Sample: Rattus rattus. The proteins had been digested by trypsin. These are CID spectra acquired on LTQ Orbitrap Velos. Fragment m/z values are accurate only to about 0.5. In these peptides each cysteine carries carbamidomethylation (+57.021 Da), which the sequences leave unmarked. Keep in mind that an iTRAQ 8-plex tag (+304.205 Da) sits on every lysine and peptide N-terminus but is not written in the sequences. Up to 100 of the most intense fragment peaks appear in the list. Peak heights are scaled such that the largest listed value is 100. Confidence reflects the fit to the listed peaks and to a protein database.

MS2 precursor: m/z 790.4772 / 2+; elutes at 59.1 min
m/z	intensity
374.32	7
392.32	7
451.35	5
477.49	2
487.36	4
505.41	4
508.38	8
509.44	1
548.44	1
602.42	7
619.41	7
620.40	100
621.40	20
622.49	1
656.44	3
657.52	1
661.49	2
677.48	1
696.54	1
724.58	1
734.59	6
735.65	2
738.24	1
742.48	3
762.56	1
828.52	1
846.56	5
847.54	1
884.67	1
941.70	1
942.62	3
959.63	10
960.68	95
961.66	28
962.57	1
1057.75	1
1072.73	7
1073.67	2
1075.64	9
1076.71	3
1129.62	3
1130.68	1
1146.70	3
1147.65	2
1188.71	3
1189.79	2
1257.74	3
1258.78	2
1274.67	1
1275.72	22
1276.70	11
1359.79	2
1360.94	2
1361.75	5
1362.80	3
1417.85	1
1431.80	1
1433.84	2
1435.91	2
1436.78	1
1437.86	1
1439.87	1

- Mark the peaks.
  451.35 y1
508.38 y2
734.59 y4
960.68 y6
1075.64 y7
1188.71 y8
392.32 b1
505.41 b2
620.40 b3
959.63 b6
1072.73 b7
1129.62 b8
487.36 b2-H2O
602.42 b3-H2O
509.44 y2 isotope
735.65 y4 isotope
961.66 y6 isotope
1073.67 b7 isotope
1076.71 y7 isotope
1130.68 b8 isotope
1189.79 y8 isotope

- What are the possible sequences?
  SIDPELLGK, probability 99%